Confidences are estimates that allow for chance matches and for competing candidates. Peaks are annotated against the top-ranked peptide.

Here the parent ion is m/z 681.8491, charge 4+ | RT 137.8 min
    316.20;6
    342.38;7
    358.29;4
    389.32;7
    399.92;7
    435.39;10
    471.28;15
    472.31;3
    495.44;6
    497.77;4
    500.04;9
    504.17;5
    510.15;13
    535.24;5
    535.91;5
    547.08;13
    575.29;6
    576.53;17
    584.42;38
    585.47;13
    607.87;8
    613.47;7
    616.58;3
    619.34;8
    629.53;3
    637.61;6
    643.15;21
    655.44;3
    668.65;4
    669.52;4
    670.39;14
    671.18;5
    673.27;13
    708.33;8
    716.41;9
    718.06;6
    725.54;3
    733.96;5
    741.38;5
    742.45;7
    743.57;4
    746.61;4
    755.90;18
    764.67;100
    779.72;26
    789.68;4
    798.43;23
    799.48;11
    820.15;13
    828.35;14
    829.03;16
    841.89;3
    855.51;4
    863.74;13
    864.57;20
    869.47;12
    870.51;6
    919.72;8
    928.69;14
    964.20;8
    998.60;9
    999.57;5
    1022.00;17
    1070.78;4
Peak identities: none
What it could be: no peptide assigned

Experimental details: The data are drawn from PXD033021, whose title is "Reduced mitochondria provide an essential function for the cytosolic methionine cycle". Biological source: Paratrimastix pyriformis. Sample conditions: material: cells; tmt channels: differential centrifugation subcellular fractions (LOPIT). Digestion of the proteins employed trypsin. Instrument used: Orbitrap Fusion. Fragmentation used: CID. Fragments were measured at unit resolution, so match them within 0.5 m/z.